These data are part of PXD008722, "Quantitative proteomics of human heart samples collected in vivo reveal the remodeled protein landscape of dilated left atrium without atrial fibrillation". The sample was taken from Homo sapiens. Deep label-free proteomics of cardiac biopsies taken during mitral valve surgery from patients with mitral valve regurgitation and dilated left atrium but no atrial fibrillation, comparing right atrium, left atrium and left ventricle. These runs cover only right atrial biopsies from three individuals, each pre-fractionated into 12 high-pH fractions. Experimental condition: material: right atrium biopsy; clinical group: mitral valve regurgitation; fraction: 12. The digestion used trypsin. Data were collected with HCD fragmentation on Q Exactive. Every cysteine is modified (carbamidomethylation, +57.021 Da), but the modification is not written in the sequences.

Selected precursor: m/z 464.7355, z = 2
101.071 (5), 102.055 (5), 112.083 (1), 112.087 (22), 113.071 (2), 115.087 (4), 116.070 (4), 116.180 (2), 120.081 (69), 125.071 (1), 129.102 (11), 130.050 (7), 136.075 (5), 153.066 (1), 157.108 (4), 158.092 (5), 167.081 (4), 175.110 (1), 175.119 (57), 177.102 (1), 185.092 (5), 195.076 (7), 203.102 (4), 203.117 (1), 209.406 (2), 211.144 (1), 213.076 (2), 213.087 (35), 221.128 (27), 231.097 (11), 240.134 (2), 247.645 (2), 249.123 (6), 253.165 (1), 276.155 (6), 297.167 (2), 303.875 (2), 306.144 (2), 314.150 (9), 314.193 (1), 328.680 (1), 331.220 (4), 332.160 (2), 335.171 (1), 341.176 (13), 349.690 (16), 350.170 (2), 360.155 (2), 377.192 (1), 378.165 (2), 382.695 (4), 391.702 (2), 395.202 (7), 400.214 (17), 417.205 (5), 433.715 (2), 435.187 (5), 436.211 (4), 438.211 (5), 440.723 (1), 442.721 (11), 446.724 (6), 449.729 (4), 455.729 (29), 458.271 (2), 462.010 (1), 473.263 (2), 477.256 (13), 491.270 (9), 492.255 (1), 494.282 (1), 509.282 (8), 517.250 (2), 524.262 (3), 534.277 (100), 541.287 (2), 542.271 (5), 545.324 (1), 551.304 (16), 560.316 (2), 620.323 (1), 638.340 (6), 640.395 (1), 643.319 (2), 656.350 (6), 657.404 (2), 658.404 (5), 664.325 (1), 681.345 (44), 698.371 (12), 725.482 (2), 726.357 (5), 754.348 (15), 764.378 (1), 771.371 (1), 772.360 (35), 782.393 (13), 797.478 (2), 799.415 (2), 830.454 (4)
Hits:
1. (+42.01)-STFGYRR 99%
Chemical formula: C41H61N13O12
Explained intensity: 72%
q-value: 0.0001
Precursor neutral mass: 927.456 Da
Order taken from the database: none
Annotated peaks: y1 +R = 175.119 | y2 +R = 331.220 | y3 +Y = 494.282 | y4 +G = 551.304 | y4++ = 276.155 | y5 +F = 698.371 | y5++ = 349.690 | y6 +T = 799.415 | y6++ = 400.214 | b1 +(+42.01)-S = 130.050 | b2 +T = 231.097 | b3 +F = 378.165 | b4 +G = 435.187 | b6 +YR = 754.348 | y1-H2O = 157.108 | y1-NH3 = 158.092 | y2-NH3 = 314.193 | y3-NH3 = 477.256 | y4-NH3 = 534.277 | y5-NH3 = 681.345 | y5-NH3++ = 341.176 | y6-NH3 = 782.393 | y6-NH3++ = 391.702 | b2-H2O = 213.087 | b3-H2O = 360.155 | a1 = 102.055 | a2 = 203.102 | a3 = 350.170 | a6 = 726.357 | precursor-H2O++ = 455.729 | internal-TF-CO = 221.128 | internal-TF = 249.123 | internal-TFG = 306.144 | internal-GYR = 377.192 | internal-FGYR = 524.262 | imm R-NH3 = 112.087 | imm F = 120.081 | imm Y = 136.075